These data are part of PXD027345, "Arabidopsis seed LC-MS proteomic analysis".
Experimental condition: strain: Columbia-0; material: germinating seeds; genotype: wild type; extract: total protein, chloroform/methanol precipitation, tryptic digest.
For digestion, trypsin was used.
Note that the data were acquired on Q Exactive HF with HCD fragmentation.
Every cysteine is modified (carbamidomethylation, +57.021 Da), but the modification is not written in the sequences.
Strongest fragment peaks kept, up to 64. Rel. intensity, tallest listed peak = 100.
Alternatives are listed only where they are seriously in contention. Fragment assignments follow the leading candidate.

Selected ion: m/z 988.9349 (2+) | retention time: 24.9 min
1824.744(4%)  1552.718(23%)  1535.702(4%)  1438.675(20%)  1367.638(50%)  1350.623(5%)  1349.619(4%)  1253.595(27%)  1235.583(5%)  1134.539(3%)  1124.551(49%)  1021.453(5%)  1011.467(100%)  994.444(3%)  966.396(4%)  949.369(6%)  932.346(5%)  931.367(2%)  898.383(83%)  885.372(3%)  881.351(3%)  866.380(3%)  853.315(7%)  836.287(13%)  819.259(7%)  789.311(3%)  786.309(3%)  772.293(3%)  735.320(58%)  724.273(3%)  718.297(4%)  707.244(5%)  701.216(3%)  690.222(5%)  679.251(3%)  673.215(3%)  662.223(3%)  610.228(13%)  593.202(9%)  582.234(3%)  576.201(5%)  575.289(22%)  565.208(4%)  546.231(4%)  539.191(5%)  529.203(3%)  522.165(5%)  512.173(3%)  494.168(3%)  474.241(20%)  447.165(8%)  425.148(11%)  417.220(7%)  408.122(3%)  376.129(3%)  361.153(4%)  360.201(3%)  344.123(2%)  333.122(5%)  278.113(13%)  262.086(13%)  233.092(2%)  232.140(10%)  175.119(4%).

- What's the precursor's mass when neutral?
  It is 1975.855 Da, since (m/z − 1.00728) × 2 gives that value.

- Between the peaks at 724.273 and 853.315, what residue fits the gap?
  The step is 129.042; glutamate (E) has residue mass 129.043 and matches it.

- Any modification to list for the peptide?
  Affirmative: oxidation on M3.

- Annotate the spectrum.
  y1 at 175.119; y2 at 232.140; y3 at 360.201; y4 at 417.220; y5 at 474.241; y6 at 575.289; y7 at 735.320; y8 at 898.383; y9 at 1011.467; y10 at 1124.551; y11 at 1253.595; y12 at 1367.638; y13 at 1438.675; y14 at 1552.718; b2 at 278.113; b3 at 425.148; b4 at 539.191; b5 at 610.228; b6 at 724.273; b7 at 853.315; b8 at 966.396; y7-NH3 at 718.297; y8-NH3 at 881.351; y9-NH3 at 994.444; y11-H2O at 1235.583; y12-H2O at 1349.619; y14-NH3 at 1535.702; b3-CH4SO at 361.153; b3-NH3 at 408.122; b4-NH3 at 522.165; b5-CH4SO at 546.231; b5-NH3 at 593.202; b6-NH3 at 707.244; b7-CH4SO at 789.311; b7-NH3 at 836.287; b8-NH3 at 949.369; a5 at 582.234; NM[Oxidation] internal at 262.086; M[Oxidation]NA internal at 333.122; NM[Oxidation]N internal at 376.129; NM[Oxidation]NA internal at 447.165; y12-H2O M+1 at 1350.623

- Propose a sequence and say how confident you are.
  1. YNM[Oxidation]NANEILYCTGGQGR (confidence 99%)

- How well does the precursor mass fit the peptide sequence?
  We calculate m/z 988.9331, so the error is +1.8 ppm.

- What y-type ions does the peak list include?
  y1, y2, y3, y4, y5, y6, y7, y8, y9, y10, y11, y12, y13 and y14.

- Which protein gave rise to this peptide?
  12S seed storage protein CRC (CRC, Q96318), residues 397 to 413 (not unique: other genes encoding it, 2).

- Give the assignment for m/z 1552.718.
  m/z 1552.718 is y14: the last 14 residues (NANEILYCTGGQGR), charge 1+.